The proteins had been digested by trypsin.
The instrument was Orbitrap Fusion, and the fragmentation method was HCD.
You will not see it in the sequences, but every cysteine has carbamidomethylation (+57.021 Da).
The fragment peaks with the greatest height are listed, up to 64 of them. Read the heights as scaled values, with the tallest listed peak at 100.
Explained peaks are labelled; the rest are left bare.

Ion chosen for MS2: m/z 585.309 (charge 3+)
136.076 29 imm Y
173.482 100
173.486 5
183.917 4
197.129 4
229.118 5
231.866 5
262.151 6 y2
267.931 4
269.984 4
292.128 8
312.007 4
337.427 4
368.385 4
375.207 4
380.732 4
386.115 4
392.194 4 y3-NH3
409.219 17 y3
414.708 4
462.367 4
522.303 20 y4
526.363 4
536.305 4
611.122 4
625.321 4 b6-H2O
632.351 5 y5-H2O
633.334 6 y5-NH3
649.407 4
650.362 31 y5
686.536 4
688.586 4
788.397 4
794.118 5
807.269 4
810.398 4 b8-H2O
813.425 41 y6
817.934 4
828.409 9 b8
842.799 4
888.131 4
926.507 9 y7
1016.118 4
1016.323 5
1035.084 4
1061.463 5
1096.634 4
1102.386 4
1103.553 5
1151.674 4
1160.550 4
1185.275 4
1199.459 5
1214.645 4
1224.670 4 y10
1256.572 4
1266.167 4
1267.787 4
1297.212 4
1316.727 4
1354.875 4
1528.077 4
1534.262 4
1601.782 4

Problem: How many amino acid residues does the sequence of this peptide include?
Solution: Residues: 15.

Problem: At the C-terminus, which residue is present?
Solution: Arginine, i.e. R.

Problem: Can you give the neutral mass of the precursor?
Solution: The calculation (m/z − 1.00728) × 3 returns 1752.905 Da.

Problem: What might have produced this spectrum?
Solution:
  ATVEELNALYQIFSR, 0.99

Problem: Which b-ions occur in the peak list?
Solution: b8.

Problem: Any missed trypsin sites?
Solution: Zero.

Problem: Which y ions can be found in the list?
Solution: y2, y3, y4, y5, y6, y7 and y10.

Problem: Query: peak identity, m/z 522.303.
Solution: The peak at m/z 522.303 comes from y4, that is, the last 4 residues (IFSR), charge 1+.